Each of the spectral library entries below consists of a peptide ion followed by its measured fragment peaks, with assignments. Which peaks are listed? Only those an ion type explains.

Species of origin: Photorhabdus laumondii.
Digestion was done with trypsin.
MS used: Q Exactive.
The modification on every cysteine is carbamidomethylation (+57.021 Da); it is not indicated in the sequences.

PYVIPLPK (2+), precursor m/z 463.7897
70.066 999 immonium P
72.082 256 immonium V
84.081 58 immonium K-NH3
86.097 151 immonium L/I
101.108 19 immonium K
129.103 65 y1-H2O
130.087 14 y1-NH3
136.076 149 immonium Y
147.113 55 y1
183.149 38 int IP-CO
185.165 15 int VI-CO
211.144 59 int IP
213.160 20 int VI
226.155 70 y2-H2O
233.129 416 a2
235.145 17 int YV-CO
244.166 515 y2
261.124 234 b2
263.139 33 int YV
310.213 36 int VIP
324.230 13 int IPL
357.249 19 y3
360.192 175 b3
376.224 15 int YVI
445.281 30 a4
454.303 289 y4
473.277 82 b4
542.338 16 a5
567.388 75 y5
570.330 53 b5
655.418 12 a6
666.456 129 y6
683.411 17 b6
829.519 127 y7
ID confidence: 0.99

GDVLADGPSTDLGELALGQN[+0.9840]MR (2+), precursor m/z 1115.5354
175.119 133 y1
185.165 36 int VL-CO
213.160 64 int VL
244.093 44 int QN[+0.9840]
244.130 67 a3
272.124 667 b3
300.155 72 int LAD
306.160 999 y2
343.161 114 int GPST
357.176 73 int LADG
357.214 108 a4
385.209 202 b4
401.167 45 int PSTD
421.186 235 y3
428.251 108 a5
456.246 143 b5
549.245 70 y4
553.262 71 b6-H2O
571.272 84 b6
606.267 529 y5
610.283 42 b7-H2O
628.294 55 b7
719.351 290 y6
790.388 335 y7
801.895 74 y15++
830.405 64 y16++
903.473 208 y8
923.440 37 y18++
1032.515 102 y9
1089.537 413 y10
1141.548 37 b12
1202.622 260 y11
1317.650 243 y12
1418.700 143 y13
1505.729 73 y14
1602.784 356 y15
1659.806 469 y16
1774.833 340 y17
1845.868 201 y18
ID confidence: 0.99

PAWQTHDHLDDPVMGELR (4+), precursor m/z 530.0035
158.093 23 y1-NH3
159.092 89 immonium W
169.097 80 b2
169.134 52 int PV-CO
175.119 101 y1
197.129 21 int PV
201.124 29 int LD-CO
229.118 33 int LD
271.177 39 y2-NH3
288.203 229 y2
303.157 33 y5++
318.112 37 int MGE
355.176 36 b3
417.248 28 y3
439.527 236 b11+++
457.242 20 y4-NH3
471.878 33 b12+++
474.268 463 y4
481.202 28 int DHLD
483.236 36 b4
487.218 84 b8++
543.758 32 b9++
588.281 32 y15+++
601.271 92 b10++
605.308 999 y5
649.782 186 b11-H2O++
658.787 809 b11++
698.309 25 b12-H2O++
704.380 47 y6
707.313 154 b12++
756.851 19 b13++
801.431 25 y7
836.366 49 b7
973.429 24 b8
1316.567 45 b11
ID confidence: 0.99

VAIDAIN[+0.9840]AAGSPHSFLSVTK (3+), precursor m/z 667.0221
143.118 421 a2
147.113 178 y1
157.134 272 int AI-CO
159.076 121 int DA-CO
171.113 711 b2
185.129 152 int AI
187.071 224 int DA
201.123 93 int LS
229.118 372 int ID
248.161 279 y2
258.108 86 int N[+0.9840]AA
284.197 87 b3
347.228 64 y3
371.193 293 int AIDA
399.226 153 b4
434.262 154 y4
442.269 64 a5
470.262 180 b5
508.283 170 y9++
580.310 127 y11++
615.828 280 y12++
651.346 336 y13++
694.417 72 y6
699.855 189 y14-H2O++
708.860 999 y14++
756.394 87 y15-H2O++
765.402 367 y15++
781.446 181 y7
800.921 151 y16++
849.429 64 y17-H2O++
858.434 203 y17++
918.506 87 y8
1015.561 659 y9
1102.595 92 y10
1159.612 306 y11
1230.649 347 y12
1301.692 77 y13
1416.716 417 y14
ID confidence: 0.99